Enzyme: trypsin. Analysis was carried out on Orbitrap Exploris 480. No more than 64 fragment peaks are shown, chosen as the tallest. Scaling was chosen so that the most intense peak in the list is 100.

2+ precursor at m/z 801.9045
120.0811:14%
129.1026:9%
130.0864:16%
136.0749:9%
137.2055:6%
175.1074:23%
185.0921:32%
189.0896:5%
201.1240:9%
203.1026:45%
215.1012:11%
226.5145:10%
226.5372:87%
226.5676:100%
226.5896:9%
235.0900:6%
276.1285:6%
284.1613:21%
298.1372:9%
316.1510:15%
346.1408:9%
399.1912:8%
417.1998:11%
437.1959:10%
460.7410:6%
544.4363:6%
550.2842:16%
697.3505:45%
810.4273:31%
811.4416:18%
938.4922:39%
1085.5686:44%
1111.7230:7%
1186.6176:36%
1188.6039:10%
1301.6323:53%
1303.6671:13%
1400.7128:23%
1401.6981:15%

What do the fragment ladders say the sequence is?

A neutral mass of 1601.794 Da follows from the precursor at m/z 801.9045 with charge 2+.

Start at 19.018 (water plus a proton) and follow the y series from the C-terminus:
y(n) 437.1959: +418.1781 = unidentified residues
y(n) 550.2842: +113.0883 = L/I
y(n) 697.3505: +147.0663 = F
y(n) 810.4273: +113.0768 = L/I
y(n) 938.4922: +128.0649 = Q
y(n) 1085.5686: +147.0764 = F
y(n) 1186.6176: +101.0490 = T
y(n) 1301.6323: +115.0147 = D
y(n) 1400.7128: +99.0805 = V
Going from the last y ion to the whole peptide (MH+): 202.09 = possibly A + M, or T + T

b series read N-terminus first; origin at a proton (1.007):
b2 203.1026: +202.0953 = possibly A + M, or T + T
b4 417.1998: +214.0972 = possibly D + V

These singly charged ions give only part of the sequence: [202.0953 Da]VDTFQLFL[418.1781 Da]. L = Leu or Ile.

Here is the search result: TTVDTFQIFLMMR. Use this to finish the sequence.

202.0953 = TT (calculated 202.095)
418.1781 = MMR (calculated 418.182)
Total: 1601.795 Da calculated, 1601.794 Da from the precursor.

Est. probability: 0.99
Fragment matches: 120.0811 -> imm. F, 175.1074 -> a2, 185.0921 -> b2-H2O, 201.1240 -> internal TV, 203.1026 -> b2, 215.1012 -> internal VD, 284.1613 -> b3-H2O, 298.1372 -> internal TVD-H2O, 316.1510 -> internal TVD, 399.1912 -> b4-H2O, 417.1998 -> b4, 437.1959 -> y3, 550.2842 -> y4, 697.3505 -> y5, 810.4273 -> y6, 938.4922 -> y7, 1085.5686 -> y8, 1186.6176 -> y9, 1301.6323 -> y10, 1400.7128 -> y11